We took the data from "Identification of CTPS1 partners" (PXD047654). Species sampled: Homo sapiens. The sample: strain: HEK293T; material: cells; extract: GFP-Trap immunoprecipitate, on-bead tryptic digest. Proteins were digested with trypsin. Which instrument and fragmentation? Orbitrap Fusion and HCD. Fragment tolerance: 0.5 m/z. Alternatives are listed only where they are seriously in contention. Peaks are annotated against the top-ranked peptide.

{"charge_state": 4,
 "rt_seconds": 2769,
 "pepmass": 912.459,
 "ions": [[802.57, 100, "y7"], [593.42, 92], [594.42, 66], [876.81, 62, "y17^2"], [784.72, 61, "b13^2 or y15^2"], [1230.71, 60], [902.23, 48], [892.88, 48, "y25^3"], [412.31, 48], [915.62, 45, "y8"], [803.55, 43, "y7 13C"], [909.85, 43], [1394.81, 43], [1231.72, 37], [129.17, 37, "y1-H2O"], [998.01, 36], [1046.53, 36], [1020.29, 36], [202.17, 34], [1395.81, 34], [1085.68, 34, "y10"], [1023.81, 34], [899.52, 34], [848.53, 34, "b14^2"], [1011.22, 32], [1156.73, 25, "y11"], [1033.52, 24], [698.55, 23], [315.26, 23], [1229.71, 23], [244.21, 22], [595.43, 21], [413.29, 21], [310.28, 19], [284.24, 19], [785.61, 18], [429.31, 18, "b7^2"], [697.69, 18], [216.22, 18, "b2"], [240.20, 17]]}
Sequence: SQQQEQQDPLEKQQLSPSPGQEAGILPETEKAK - probable
Modifications: none
Formula: C154H252N44O58
Theoretical neutral mass: 3645.8122 Da
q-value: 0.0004
Protein: Cytoplasmic polyadenylation element-binding protein 4 (CPEB4, Q17RY0)
Species: Homo sapiens
Measured neutral mass: 3645.807 Da